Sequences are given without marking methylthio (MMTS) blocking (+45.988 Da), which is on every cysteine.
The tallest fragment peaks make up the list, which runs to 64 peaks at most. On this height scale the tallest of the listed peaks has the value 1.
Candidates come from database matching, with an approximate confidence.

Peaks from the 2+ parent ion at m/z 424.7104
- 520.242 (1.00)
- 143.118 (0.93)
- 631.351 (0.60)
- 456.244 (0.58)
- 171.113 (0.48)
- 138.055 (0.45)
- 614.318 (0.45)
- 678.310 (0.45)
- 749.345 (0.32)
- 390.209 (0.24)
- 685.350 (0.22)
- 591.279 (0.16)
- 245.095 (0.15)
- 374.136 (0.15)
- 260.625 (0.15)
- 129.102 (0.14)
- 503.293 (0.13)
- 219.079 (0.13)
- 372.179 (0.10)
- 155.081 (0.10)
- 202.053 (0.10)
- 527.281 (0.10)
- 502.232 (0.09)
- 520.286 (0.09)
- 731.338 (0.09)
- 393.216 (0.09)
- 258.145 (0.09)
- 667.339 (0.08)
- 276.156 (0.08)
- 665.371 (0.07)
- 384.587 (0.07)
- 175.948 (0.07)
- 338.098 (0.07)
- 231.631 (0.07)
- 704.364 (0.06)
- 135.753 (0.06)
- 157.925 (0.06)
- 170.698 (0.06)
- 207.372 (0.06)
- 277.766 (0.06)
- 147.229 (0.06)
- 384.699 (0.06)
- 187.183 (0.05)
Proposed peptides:
* VASAPM(ox)EK, 98%
Formula: C35H61N9O13S | Intensity explained: 65% | Cleavages seen: 5 of 7
Annotation: 520.242 -> y_4, 143.118 -> a_2, 456.244 -> y_4-CH4SO, 171.113 -> b_2, 614.318 -> y_6-CH4SO, 678.310 -> y_6, 749.345 -> y_7, 685.350 -> y_7-CH4SO, 591.279 -> y_5, 245.095 -> PM(ox) internal, 374.136 -> PM(ox)E internal, 260.625 -> y_4++, 129.102 -> y_1-H2O, 527.281 -> y_5-CH4SO, 502.232 -> y_4-H2O, 731.338 -> y_7-H2O, 258.145 -> b_3, 276.156 -> y_2

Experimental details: Taxon: Marchantia polymorpha. The peptides result from digestion with trypsin. How were the spectra acquired? On Orbitrap Exploris 480, using HCD.